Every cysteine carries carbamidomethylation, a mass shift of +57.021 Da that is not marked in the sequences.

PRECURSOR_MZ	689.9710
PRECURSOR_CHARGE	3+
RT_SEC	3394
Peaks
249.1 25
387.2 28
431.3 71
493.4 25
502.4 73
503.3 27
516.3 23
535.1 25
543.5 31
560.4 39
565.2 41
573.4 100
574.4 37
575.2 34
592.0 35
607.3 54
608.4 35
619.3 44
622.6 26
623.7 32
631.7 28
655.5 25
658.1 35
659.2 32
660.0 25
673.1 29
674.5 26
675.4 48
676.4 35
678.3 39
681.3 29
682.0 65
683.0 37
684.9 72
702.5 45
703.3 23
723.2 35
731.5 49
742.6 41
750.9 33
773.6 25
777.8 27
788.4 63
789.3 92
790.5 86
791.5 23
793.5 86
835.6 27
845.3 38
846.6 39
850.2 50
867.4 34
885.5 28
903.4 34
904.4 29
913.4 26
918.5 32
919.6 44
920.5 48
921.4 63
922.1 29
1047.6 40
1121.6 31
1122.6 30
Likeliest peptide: FTDENPSETEESEAAGGIGK, probability 0.99
Bond coverage: 10 of 19
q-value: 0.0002
Specificity: one end was not made by the enzyme
Annotated peaks:
249.1 → b2
431.3 → y5
502.4 → y6
503.3 → y6 isotope
573.4 → y7
574.4 → y7 isotope
607.3 → b5
702.5 → y8
703.3 → y8 isotope
731.5 → y15 2+
788.4 → y16 2+
789.3 → y9
918.5 → y10
1047.6 → y11

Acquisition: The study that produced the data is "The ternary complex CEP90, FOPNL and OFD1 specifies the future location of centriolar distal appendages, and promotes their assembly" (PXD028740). The sample comes from Homo sapiens. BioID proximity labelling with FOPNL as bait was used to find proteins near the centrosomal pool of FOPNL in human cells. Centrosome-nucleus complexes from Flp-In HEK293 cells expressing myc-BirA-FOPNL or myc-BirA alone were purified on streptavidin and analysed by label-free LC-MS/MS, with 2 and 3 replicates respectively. The sample: strain: HEK293 Flp-In T-REx; material: centrosome-nucleus complexes; extract: streptavidin pull-down (BioID). The protease here was trypsin. Fragmentation by CID; spectra measured on Orbitrap Fusion. Fragment m/z values are accurate only to about 0.5.